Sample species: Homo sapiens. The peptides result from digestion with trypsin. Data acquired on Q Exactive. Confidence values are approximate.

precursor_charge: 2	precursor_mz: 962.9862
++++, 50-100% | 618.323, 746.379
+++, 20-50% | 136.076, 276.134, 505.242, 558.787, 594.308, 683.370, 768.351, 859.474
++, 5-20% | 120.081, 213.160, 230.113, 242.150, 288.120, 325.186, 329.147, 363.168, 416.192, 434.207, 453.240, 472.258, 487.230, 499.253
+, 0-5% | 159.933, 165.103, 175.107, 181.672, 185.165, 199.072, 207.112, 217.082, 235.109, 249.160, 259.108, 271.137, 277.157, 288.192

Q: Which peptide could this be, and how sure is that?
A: FQSAAIGALQEASEAYLVG - 0.99

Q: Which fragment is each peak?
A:
- y2, 175.107
- y3, 288.192
- b2, 276.134
- b3, 363.168
- b4, 434.207
- b5, 505.242
- b6, 618.323
- b8, 746.379
- b9, 859.474
- b2-17, 259.108
- b4-18, 416.192
- b5-18, 487.230
- internal LV-28, 185.165
- internal SE-18, 199.072
- internal AY-28, 207.112
- internal LV, 213.160
- internal SE, 217.082
- internal SAA, 230.113
- internal AY, 235.109
- internal LQ, 242.150
- internal YL-28, 249.160
- internal YL, 277.157
- internal EAS, 288.120
- internal QEA, 329.147
- imm(F), 120.081
- imm(Y), 136.076